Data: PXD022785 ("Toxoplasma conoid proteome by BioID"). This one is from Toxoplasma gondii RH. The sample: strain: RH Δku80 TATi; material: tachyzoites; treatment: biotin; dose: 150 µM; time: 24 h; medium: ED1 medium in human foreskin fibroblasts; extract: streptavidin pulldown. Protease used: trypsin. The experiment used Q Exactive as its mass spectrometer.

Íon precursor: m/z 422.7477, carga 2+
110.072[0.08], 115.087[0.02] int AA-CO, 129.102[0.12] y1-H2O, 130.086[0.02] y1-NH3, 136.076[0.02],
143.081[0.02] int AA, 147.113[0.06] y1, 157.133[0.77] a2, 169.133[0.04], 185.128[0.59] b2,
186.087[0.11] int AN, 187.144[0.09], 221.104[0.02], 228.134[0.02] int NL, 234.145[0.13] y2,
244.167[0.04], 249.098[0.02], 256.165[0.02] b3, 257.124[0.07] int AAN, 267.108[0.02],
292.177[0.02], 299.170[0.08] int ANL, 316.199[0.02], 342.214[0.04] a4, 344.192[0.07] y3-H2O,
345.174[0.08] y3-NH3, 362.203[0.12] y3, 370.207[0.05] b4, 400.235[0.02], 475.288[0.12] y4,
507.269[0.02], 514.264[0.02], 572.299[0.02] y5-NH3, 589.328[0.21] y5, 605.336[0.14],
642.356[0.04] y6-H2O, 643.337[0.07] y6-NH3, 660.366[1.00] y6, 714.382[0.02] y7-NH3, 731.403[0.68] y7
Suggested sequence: LAANLQSK
Estimated confidence: very strong
Molecular formula: C36H65N11O12
Monoisotopic mass: 843.4814 Da
Precursor error: -0.7 ppm
Intensity explained: 89%
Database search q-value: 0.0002
Precursor neutral mass: 843.481 Da
Order not shown by the fragments: none